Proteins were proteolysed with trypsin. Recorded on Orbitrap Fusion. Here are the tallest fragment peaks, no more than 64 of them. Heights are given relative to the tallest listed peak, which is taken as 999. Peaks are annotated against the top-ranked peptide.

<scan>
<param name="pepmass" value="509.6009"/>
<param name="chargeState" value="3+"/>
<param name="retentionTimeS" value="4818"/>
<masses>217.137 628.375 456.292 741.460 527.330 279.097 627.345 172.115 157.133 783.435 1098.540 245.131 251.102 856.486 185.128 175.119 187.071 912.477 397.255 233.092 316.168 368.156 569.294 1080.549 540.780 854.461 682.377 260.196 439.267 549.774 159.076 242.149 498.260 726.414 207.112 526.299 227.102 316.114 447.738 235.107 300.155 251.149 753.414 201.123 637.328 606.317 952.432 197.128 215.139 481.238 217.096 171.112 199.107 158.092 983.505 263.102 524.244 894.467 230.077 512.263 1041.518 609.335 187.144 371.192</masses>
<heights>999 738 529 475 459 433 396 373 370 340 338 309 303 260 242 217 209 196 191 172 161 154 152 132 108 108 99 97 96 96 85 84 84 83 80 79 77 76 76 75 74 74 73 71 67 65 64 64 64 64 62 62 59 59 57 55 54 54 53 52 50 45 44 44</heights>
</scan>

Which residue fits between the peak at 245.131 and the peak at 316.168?
A difference of 71.037 is observed; it matches alanine (A), residue mass 71.037.

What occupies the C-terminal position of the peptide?
Lysine (K)

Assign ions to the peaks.
y2 (260.196); y3 (397.255); y4 (526.299); y5 (627.345); y6 (726.414); y7 (783.435); y8 (912.477); y9 (1041.518); y10 (1098.540); y10++ (549.774); y11++ (606.317); b2 (245.131); b3 (316.168); y5-H2O (609.335); y8-H2O (894.467); y8-H2O++ (447.738); y9-H2O++ (512.263); a2 (217.137); internal-ALG (242.149); internal-LGE (300.155); internal-GEE (316.114); internal-TEH (368.156); internal-ALGE (371.192); internal-TEHI (481.238)

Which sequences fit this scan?
MLALGEEGVTEHIK (0.99)
Probable co-eluting peptide: FDNAPETALAWHR [z=3] - y1 (175.119); b2 (263.102); y3 (498.260); y4 (569.294); y5 (682.377); y6 (753.414); y7 (854.461); y8 (983.505)